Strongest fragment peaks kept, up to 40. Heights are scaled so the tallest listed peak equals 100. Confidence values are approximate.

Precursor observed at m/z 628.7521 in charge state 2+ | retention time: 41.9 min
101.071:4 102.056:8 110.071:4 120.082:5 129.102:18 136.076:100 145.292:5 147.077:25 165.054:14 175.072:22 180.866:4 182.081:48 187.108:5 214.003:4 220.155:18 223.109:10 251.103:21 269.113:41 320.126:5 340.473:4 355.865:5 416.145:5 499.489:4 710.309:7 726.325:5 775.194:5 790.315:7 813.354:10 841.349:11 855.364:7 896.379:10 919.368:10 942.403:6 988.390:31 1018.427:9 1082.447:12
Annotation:
m/z 102.06: imm E
m/z 136.08: imm Y
m/z 147.08: a2
m/z 175.07: b2
m/z 182.08: y1
m/z 251.10: y2-H2O
m/z 269.11: y2
m/z 320.13: b3-H2O
m/z 416.15: y3
m/z 710.31: b6
m/z 726.33: y6-CH4SO
m/z 790.32: y6
m/z 813.35: a7
m/z 841.35: b7
m/z 855.36: y7-CH4SO
m/z 919.37: y7
m/z 988.39: b8
m/z 1018.43: y8-CH4SO
m/z 1082.45: y8
Ranking:
* SSYERSMM(ox)SY, probable, 95%
Calculated monoisotopic mass: 1255.4849 Da | Share of listed intensity explained: 75% | Cleavages seen: 7 of 9 | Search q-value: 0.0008 | Species: Homo sapiens | Neutral mass: 1255.490 Da | Stretches of unproven order: R5-S6

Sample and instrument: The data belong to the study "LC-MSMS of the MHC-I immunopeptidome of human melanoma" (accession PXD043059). Source species: Homo sapiens. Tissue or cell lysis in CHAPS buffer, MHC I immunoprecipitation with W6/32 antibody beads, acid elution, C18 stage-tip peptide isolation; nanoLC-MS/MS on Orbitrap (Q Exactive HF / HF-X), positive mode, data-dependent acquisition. Recorded for this sample: extract: MHC class I immunoprecipitated peptides. The analysis was done without digesting the sample with a protease.